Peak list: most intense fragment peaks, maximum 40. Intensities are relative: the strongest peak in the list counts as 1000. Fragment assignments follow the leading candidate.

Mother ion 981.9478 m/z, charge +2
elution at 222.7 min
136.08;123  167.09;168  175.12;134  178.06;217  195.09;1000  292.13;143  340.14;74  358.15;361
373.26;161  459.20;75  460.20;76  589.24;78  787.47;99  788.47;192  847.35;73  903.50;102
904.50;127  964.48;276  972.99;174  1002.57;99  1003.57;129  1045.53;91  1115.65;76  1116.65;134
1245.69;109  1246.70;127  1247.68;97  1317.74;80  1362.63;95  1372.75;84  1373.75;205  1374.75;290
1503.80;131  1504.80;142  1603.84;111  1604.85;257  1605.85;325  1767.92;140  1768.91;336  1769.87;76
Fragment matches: b8 (1045.53); b11 +MAD (1362.63); y2-H2O (292.13); immonium Y (136.08)
Possible peptides:
1. ERLEQLFEMADQYQY: 60%
Observed mass: 1961.881 Da

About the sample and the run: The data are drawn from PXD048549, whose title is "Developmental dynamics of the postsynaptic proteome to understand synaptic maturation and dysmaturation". The study's record names Callithrix jacchus and Mus musculus. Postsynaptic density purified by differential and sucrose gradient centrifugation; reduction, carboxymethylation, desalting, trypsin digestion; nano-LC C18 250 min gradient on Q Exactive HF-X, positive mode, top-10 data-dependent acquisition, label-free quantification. Conditions of this sample: health: normal; time: adult; extract: postsynaptic density fraction. Proteolysis: trypsin. Run on Q Exactive HF-X, fragmented with HCD.